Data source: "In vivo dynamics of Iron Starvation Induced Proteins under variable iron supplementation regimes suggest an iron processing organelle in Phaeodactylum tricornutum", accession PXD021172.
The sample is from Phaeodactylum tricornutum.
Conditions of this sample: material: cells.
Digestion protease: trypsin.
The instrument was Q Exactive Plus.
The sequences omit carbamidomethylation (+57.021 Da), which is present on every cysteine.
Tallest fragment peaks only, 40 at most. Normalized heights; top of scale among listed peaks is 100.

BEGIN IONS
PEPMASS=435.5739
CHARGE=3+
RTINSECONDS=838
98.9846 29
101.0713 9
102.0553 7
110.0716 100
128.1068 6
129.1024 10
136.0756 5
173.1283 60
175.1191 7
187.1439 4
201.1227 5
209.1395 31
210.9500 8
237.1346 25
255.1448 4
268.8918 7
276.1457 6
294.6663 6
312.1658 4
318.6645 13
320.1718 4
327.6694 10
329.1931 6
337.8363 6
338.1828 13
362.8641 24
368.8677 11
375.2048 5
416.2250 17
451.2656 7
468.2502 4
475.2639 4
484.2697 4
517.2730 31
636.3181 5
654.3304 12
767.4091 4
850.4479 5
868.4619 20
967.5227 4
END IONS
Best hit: TVHVTLHTSGPR
Estimated confidence: near certain
Modifications: none | Elemental formula: C56H93N19O17 | Monoisotopic mass: 1303.6997 Da | Share of listed intensity explained: 76% | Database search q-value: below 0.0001 | Protein match: Uncharacterized protein (PHATRDRAFT_54869, B7G685) | Organism: Phaeodactylum tricornutum | Observed mass: 1303.700 Da | Residues the ladder does not order: T1-V2, G10-P11
Assigned peaks:
m/z 175.1191: y1
m/z 329.1931: y3
m/z 416.2250: y4
m/z 517.2730: y5
m/z 654.3304: y6
m/z 327.6694: y6^2+
m/z 767.4091: y7
m/z 868.4619: y8
m/z 967.5227: y9
m/z 484.2697: y9^2+
m/z 368.8677: y10^3+
m/z 201.1227: b2
m/z 338.1828: b3
m/z 255.1448: y2-NH3
m/z 312.1658: y3-NH3
m/z 636.3181: y6-H2O
m/z 318.6645: y6-H2O^2+
m/z 375.2048: y7-H2O^2+
m/z 850.4479: y8-H2O
m/z 475.2639: y9-H2O^2+
m/z 320.1718: b3-H2O
m/z 173.1283: a2
m/z 209.1395: int. VH-CO
m/z 237.1346: int. VH
m/z 451.2656: int. HVTL
m/z 110.0716: imm H